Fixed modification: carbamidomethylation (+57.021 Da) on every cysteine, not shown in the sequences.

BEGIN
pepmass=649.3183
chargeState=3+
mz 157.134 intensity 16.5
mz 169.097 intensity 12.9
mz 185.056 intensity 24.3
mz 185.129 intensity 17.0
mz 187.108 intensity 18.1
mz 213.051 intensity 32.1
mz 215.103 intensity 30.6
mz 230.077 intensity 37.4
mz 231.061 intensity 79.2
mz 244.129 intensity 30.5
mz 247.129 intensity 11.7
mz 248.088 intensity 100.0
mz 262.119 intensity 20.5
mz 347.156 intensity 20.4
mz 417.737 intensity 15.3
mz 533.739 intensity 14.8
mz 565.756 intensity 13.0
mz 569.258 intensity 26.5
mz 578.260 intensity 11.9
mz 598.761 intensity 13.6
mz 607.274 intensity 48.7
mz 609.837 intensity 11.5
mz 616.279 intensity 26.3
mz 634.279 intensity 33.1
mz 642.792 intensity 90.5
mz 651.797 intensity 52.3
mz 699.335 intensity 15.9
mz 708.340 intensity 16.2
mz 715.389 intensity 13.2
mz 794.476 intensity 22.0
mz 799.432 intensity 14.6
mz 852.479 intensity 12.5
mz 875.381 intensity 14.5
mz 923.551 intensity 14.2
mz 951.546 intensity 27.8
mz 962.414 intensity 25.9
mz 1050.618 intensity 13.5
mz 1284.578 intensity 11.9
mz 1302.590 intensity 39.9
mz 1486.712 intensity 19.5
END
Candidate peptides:
- FNNQAYHSPATALAIVDN 0.99
Mods: none; Chemical formula: C86H128N24O28; Precursor mass error: +0.0 ppm; Explained intensity: 71%; Protein match: Phospholipid-transporting ATPase ABCA3 (Abca3, Q8R420); Residues: 1042-1059; Order not fixed by the main ion series: F1-N2, N3-H7, P9-A10, D17-N18
Fragment assignments: 157.134 internal-AL-CO, 169.097 internal-PA, 185.129 internal-AL, 187.108 internal-VD-CO, 215.103 internal-VD, 230.077 y2-H2O, 231.061 y2-NH3, 244.129 internal-ATA, 248.088 y2, 262.119 b2, 347.156 y3, 565.756 b10²⁺, 607.274 b11-H2O²⁺, 616.279 b11²⁺, 642.792 b12-H2O²⁺, 651.797 b12²⁺, 699.335 b13-H2O²⁺, 708.340 b13²⁺, 875.381 b7, 962.414 b8, 1284.578 b12-H2O, 1302.590 b12, 1486.712 b14

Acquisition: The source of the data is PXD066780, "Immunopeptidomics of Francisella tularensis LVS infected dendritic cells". No digest: the peptides were measured without adding a protease. The peptides were measured on Q Exactive.